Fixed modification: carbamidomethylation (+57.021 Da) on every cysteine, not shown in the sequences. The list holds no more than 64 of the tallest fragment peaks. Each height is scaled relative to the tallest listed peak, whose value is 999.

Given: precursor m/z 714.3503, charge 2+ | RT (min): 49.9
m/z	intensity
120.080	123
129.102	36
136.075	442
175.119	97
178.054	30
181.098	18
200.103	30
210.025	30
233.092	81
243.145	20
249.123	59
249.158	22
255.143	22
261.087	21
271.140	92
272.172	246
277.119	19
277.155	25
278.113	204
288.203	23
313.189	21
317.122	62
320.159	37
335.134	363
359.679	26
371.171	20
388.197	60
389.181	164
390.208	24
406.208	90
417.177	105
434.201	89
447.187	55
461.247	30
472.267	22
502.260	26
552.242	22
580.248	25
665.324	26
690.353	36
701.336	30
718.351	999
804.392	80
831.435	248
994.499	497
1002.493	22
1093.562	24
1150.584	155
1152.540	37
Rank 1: YNGVYLPGYEPR
Certainty: secure, 99%
Modifications: none
Elemental formula: C67H94N16O19
Calculated mass: 1426.6881 Da
Backbone bonds with an ion: 7 of 11
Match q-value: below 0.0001
Assigned peaks: y1 at 175.119 | y2 at 272.172 | y6 at 718.351 | y6(2+) at 359.679 | y7 at 831.435 | y8 at 994.499 | y9 at 1093.562 | y10 at 1150.584 | b2 at 278.113 | b3 at 335.134 | b4 at 434.201 | y2-NH3 at 255.143 | b2-NH3 at 261.087 | b3-H2O at 317.122 | b4-NH3 at 417.177 | a4 at 406.208 | internal YL-CO at 249.158 | internal NGV at 271.140 | internal YL at 277.155 | internal GVY at 320.159 | internal PGYE at 447.187 | imm. Y at 136.075

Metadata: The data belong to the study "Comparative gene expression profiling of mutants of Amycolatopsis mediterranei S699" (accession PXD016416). The material is from Amycolatopsis mediterranei S699. Conditions of this sample: material: cells. Enzyme used for proteolysis: trypsin. Spectrometer: Q Exactive.